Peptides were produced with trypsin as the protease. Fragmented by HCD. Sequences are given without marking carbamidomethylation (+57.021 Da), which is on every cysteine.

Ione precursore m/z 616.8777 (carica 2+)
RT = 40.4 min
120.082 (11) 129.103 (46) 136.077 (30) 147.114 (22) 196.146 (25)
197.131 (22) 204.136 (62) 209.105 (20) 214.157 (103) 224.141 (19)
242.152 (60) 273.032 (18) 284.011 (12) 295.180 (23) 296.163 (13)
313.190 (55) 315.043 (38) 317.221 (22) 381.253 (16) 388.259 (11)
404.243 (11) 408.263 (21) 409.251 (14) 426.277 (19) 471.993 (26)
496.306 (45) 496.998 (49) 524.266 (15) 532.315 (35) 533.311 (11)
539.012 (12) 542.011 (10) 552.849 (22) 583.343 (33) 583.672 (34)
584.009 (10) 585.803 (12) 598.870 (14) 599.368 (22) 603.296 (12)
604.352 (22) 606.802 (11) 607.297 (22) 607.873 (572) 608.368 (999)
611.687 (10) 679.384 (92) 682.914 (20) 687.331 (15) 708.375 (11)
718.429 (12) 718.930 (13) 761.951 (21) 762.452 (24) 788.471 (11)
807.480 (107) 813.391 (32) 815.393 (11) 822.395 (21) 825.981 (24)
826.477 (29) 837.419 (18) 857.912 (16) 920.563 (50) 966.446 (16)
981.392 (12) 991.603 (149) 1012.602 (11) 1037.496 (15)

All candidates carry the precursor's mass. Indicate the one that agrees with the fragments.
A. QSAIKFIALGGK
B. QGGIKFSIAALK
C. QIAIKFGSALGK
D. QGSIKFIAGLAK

QIAIKFGSALGK (C). Number of matched b and y ions: 4 for A, 2 for B, 15 for C and 3 for D.

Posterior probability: 0.99
Fragment annotation:
147.114 → y1
204.136 → y2
317.221 → y3
388.259 → y4
532.315 → y6
679.384 → y7
807.480 → y8
404.243 → y8^2
920.563 → y9
991.603 → y10
496.306 → y10^2
552.849 → y11^2
242.152 → b2
313.190 → b3
426.277 → b4
129.103 → y1-H2O
224.141 → b2-H2O
295.180 → b3-H2O
296.163 → b3-NH3
408.263 → b4-H2O
409.251 → b4-NH3
214.157 → a2
607.873 → precursor-H2O^2
608.368 → precursor-NH3^2
120.082 → imm. F